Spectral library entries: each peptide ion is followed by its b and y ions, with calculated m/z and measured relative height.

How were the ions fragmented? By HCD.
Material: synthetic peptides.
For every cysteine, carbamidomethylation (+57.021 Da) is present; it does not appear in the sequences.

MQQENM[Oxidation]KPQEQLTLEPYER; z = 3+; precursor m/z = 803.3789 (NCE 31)
```text
175.119,26 = y1
260.106,72 = b2
282.642,6 = y4^2
304.162,1 = y2
388.165,16 = b3
454.230,4 = y7^2
467.225,3 = y3
517.208,4 = b4
564.278,100 = y4
630.771,5 = b10^2
631.250,3 = b5
639.322,3 = y10^2
693.320,46 = y5
694.800,6 = b11^2
703.352,3 = y11^2
751.878,10 = y12^2
778.286,4 = b6
801.866,1 = b13^2
806.404,41 = y6
815.925,7 = y13^2
889.443,7 = y14^2
906.381,5 = b7
907.452,82 = y7
946.465,12 = y15^2
971.456,1 = b16^2
1003.434,6 = b8
1010.986,11 = y16^2
1020.536,46 = y8
1075.015,11 = y17^2
1139.044,2 = y18^2
1148.595,15 = y9
1260.535,2 = b10
1277.637,12 = y10
1388.593,1 = b11
1405.696,3 = y11
1502.749,31 = y12
1630.844,2 = y13
```

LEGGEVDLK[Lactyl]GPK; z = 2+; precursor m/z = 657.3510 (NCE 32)
```text
147.113,32 = y1
243.134,64 = b2
244.166,19 = y2
300.155,10 = b3
301.187,32 = y3
357.177,8 = b4
365.211,1 = y6^2
414.745,3 = y7^2
479.266,1 = y8^2
486.219,8 = b5
501.303,23 = y4
507.261,3 = b9^2
507.777,2 = y9^2
536.288,1 = y10^2
584.298,2 = b11^2
700.315,3 = b7
729.414,31 = y6
813.399,2 = b8
828.483,28 = y7
957.525,3 = y8
1014.547,11 = y9
1070.536,1 = b10
1071.568,100 = y10
1200.611,41 = y11
```

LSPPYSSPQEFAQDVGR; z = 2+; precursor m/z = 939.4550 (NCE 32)
```text
175.119,5 = y1
201.123,2 = b2
232.140,5 = y2
298.176,1 = b3
331.209,12 = y3
395.229,1 = b4
446.236,3 = y4
525.254,1 = y9^2
558.292,1 = b5
573.781,1 = y10^2
574.294,3 = y5
617.297,1 = y11^2
645.324,2 = b6
645.331,2 = y6
732.356,2 = b7
742.344,1 = y13^2
790.871,8 = y14^2
792.400,3 = y7
839.397,100 = y15^2
921.442,6 = y8
1049.501,1 = y9
1146.554,14 = y10
1233.579,6 = b11
1233.586,6 = y11
1304.616,1 = b12
1320.618,6 = y12
1483.681,2 = y13
1580.734,5 = y14
1646.770,1 = b15
1677.787,1 = y15
1764.819,1 = y16
```

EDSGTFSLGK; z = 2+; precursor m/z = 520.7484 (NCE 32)
```text
147.113,53 = y1
204.134,100 = y2
245.077,24 = b2
276.163,2 = y5^2
317.218,44 = y3
326.687,5 = y6^2
332.109,4 = b3
404.250,93 = y4
490.178,2 = b5
551.319,67 = y5
652.366,31 = y6
709.388,35 = y7
796.420,49 = y8
837.362,1 = b8
894.384,1 = b9
911.447,10 = y9
```

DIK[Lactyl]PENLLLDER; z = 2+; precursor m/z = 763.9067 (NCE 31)
```text
175.119,59 = y1
229.118,16 = b2
304.162,30 = y2
385.190,2 = b6^2
419.188,6 = y3
429.234,18 = b3
526.287,1 = b4
532.273,8 = y4
549.793,7 = y9^2
645.357,6 = y5
649.851,16 = y10^2
706.393,1 = y11^2
758.441,2 = y6
872.484,9 = y7
882.457,1 = b7
995.541,1 = b8
1001.526,3 = y8
1098.579,100 = y9
1298.695,5 = y10
```

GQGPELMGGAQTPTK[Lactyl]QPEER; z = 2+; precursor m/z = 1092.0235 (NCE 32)
```text
175.119,12 = y1
243.109,7 = b3
304.162,27 = y2
433.204,14 = y3
530.257,100 = y4
582.288,22 = b6
658.315,29 = y5
713.329,8 = b7
827.372,6 = b9
858.432,12 = y6
898.409,14 = b10
970.973,13 = y17^2
999.483,9 = y18^2
1026.467,4 = b11
1056.532,85 = y8
1127.515,34 = b12
1157.580,3 = y9
1285.638,15 = y10
1356.675,4 = y11
1413.697,7 = y12
1470.718,26 = y13
1601.759,20 = y14
1653.790,28 = b16
```